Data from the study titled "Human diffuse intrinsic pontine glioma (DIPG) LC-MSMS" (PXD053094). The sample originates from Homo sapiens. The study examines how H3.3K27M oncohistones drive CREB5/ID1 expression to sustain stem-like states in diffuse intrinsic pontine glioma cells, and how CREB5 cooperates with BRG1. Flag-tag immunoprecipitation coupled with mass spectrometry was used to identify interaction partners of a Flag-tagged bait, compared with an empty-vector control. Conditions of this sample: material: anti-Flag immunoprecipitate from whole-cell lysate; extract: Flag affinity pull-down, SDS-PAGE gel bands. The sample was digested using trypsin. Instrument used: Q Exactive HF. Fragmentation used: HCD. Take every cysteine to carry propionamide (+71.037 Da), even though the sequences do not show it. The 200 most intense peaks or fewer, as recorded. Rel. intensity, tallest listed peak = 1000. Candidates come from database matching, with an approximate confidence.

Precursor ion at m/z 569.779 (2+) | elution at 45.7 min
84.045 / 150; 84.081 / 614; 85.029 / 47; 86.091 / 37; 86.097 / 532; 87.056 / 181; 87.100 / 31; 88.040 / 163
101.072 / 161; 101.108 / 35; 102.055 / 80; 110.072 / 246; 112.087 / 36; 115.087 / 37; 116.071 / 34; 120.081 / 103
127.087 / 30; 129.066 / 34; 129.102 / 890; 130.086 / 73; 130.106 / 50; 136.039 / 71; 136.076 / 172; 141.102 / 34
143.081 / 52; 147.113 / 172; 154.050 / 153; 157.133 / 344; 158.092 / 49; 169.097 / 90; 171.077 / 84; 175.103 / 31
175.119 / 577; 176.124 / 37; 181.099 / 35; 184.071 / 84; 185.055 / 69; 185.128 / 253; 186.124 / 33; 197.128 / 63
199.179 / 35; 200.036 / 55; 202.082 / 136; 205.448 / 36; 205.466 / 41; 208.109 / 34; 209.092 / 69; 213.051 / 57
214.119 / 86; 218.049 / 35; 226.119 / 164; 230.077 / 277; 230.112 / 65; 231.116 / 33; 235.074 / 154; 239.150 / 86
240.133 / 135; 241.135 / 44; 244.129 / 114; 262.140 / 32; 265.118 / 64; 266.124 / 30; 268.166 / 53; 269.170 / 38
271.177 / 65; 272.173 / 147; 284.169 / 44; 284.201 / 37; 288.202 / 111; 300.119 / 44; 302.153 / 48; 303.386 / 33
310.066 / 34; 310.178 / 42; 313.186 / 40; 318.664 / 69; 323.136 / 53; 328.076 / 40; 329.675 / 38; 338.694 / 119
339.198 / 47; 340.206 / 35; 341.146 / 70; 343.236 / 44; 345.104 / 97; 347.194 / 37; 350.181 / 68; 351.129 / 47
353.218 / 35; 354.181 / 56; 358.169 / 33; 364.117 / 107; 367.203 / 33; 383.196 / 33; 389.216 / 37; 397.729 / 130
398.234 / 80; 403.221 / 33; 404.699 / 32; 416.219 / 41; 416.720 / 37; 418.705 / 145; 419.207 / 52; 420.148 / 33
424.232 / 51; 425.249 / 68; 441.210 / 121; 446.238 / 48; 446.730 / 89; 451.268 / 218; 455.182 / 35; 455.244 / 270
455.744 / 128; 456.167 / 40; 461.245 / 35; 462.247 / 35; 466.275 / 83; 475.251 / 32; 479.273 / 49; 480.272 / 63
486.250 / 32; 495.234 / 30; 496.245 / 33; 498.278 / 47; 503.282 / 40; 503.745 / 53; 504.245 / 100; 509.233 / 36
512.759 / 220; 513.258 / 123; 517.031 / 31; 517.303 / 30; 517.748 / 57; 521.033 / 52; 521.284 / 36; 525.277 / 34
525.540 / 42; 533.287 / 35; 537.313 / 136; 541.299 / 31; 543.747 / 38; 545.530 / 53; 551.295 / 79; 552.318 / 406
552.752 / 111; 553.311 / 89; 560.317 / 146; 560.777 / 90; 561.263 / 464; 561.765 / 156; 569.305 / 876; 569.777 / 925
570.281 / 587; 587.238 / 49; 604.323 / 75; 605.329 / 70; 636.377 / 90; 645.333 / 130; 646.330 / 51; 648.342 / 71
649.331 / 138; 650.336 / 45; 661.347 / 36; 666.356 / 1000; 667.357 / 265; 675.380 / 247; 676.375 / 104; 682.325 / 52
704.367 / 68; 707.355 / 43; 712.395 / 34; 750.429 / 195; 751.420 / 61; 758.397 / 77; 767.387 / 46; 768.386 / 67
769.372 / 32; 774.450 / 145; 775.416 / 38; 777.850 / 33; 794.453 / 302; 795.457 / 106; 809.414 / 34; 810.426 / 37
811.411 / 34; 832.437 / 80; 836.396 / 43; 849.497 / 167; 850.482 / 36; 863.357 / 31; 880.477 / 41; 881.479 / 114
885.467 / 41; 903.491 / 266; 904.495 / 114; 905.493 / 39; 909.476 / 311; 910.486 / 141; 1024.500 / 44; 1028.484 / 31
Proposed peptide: NDDKNTYIR [confident]
Modified residues: none
Formula: C47H75N15O18
Share of listed intensity explained: 46%
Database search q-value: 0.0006
Protein match: Splicing factor 3B subunit 1 (SF3B1, O75533)
Observed mass: 1137.543 Da
Specificity: one end was not made by the enzyme
Residues whose order the peaks leave open: none
Peaks accounted for:
175.12,y1+ +R
288.20,y2+ +I
451.27,y3+ +Y
552.32,y4+ +T
666.36,y5+ +N
794.45,y6+ +K
397.73,y6++
909.48,y7+ +D
455.24,y7++
1024.50,y8+ +D
512.76,y8++
230.08,b2+ +ND
345.10,b3+ +D
587.24,b5+ +KN
158.09,y1-NH3+
271.18,y2-NH3+
648.34,y5-H2O+
649.33,y5-NH3+
389.22,y6-NH3++
446.24,y7-H2O++
446.73,y7-NH3++
503.75,y8-H2O++
504.25,y8-NH3++
213.05,b2-NH3+
328.08,b3-NH3+
455.18,b4-H2O+
456.17,b4-NH3+
87.06,a1+
202.08,a2+
560.78,prec-H2O++
561.26,prec-NH3++
569.78,prec++
244.13,int(DK)
265.12,int(TY)
84.08,imm K-NH3
86.10,imm L/I
88.04,imm D
101.11,imm K
112.09,imm R-NH3
136.08,imm Y
87.10,imm L/I isotope
176.12,y1+ isotope
398.23,y6++ isotope
455.74,y7++ isotope
513.26,y8++ isotope
561.77,prec-NH3++ isotope
570.28,prec++ isotope
650.34,y5-NH3+ isotope
667.36,y5+ isotope
795.46,y6+ isotope
910.49,y7+ isotope